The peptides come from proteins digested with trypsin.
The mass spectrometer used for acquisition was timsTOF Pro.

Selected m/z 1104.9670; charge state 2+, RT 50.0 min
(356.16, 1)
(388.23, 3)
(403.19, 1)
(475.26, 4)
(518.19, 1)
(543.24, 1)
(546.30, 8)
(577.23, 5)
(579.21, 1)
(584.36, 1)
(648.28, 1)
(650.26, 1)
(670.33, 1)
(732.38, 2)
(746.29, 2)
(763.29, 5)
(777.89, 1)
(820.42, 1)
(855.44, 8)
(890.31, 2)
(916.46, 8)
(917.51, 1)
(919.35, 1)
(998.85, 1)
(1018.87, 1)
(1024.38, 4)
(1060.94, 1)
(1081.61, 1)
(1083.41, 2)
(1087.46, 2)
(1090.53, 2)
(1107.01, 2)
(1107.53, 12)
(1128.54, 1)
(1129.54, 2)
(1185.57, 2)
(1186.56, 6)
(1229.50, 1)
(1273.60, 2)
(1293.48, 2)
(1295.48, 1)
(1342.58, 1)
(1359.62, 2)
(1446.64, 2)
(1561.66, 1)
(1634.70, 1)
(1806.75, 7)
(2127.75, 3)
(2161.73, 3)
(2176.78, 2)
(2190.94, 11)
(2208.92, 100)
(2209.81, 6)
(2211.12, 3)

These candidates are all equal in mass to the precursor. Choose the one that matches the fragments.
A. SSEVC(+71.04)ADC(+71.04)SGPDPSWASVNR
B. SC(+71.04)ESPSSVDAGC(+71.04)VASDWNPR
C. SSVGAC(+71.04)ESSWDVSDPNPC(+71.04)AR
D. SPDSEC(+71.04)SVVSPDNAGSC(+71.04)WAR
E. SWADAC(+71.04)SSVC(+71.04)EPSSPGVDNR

Answer: A

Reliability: 98%
Matched peaks: [(388.23, "y3"), (403.19, "b4"), (475.26, "y4"), (546.30, "y5"), (577.23, "b5"), (648.28, "b6"), (732.38, "y6"), (763.29, "b7"), (916.46, "y8"), (1024.38, "b9"), (1128.54, "y10"), (1129.54, "y10 M+1"), (1185.57, "y11"), (1293.48, "b12"), (1446.64, "y13"), (1561.66, "y14"), (1806.75, "y16"), (2208.92, "precursor")]